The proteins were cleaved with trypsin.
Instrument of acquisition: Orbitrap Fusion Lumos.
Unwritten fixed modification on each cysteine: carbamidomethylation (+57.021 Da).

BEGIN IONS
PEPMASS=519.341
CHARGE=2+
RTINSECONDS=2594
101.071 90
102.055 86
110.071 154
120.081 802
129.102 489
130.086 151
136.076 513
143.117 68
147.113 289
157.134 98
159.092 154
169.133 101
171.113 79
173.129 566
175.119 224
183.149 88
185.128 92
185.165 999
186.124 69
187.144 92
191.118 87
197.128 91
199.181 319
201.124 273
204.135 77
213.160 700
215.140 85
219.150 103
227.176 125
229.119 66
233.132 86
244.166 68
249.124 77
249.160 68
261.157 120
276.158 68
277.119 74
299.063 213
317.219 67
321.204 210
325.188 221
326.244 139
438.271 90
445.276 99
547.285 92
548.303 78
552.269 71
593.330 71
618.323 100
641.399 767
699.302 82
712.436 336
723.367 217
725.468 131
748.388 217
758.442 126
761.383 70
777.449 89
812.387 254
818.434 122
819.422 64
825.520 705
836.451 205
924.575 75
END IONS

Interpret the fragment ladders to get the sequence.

Converting the precursor at m/z 519.341 (2+) to neutral mass gives 1036.667 Da.

Beginning at water plus a proton (19.018), read the y ions from the C-terminus:
y1 147.113: +128.095 = K
y2 204.135: +57.022 = G
y3 317.219: +113.084 = L/I
y4 445.276: +128.057 = Q
y6 641.399: +196.123 = a gap consistent with P + V
y7 712.436: +71.037 = A
y8 825.520: +113.084 = L/I
Mass difference, last y ion to MH+: 212.15 = a gap consistent with L/I + V

With a proton (1.007) as the starting point, the b ladder from the N-terminus reads:
b2 213.160: +212.153 = a gap consistent with L/I + V
b3 326.244: +113.084 = L/I

From these steps alone: [gap 212.153]LA[gap 196.123]QLGK. Leu and Ile weigh the same, so both are written L.

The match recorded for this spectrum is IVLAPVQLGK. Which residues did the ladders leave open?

Gap 212.153 -> IV (212.152)
Gap 196.123 -> PV (196.121)
Peptide mass: 1036.664 Da (calculated).

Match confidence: confident
Peak identities:
* 101.071 = imm. Q
* 129.102 = y1-18
* 130.086 = y1-17
* 147.113 = y1
* 185.165 = a2
* 186.124 = y2-18
* 204.135 = y2
* 213.160 = b2
* 317.219 = y3
* 321.204 = y6^2
* 325.188 = internal PVQ
* 326.244 = b3
* 438.271 = internal PVQL
* 445.276 = y4
* 641.399 = y6
* 712.436 = y7
* 825.520 = y8